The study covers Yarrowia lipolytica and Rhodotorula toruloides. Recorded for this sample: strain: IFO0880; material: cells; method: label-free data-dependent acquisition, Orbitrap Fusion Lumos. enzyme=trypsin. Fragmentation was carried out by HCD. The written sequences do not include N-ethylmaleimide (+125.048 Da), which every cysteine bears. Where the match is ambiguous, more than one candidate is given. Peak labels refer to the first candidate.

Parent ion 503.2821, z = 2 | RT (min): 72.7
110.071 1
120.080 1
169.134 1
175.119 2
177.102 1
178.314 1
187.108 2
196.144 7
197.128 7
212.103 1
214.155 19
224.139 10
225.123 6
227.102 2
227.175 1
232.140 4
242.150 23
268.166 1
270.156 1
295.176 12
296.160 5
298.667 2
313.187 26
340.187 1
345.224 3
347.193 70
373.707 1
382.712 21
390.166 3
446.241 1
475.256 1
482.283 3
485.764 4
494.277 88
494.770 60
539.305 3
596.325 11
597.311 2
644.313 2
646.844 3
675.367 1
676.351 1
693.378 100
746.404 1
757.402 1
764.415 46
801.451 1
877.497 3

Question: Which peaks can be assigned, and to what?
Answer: y1 at 175.119; y2 at 232.140; y3 at 345.224; y4 at 482.283; y5 at 539.305; y5²⁺ at 270.156; y6 at 596.325; y6²⁺ at 298.667; y7 at 693.378; y7²⁺ at 347.193; y8 at 764.415; y8²⁺ at 382.712; y9 at 877.497; b2 at 242.150; b3 at 313.187; y7-NH3 at 676.351; b2-H2O at 224.139; b2-NH3 at 225.123; b3-H2O at 295.176; b3-NH3 at 296.160; b7-NH3 at 644.313; b8-NH3 at 757.402; a2 at 214.155; prec-H2O²⁺ at 494.277; prec-NH3²⁺ at 494.770; internal PGG at 212.103; immonium H at 110.071

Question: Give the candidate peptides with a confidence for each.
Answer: {"QLAPGGHLGR": "99%"}

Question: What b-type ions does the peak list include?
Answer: b2 and b3.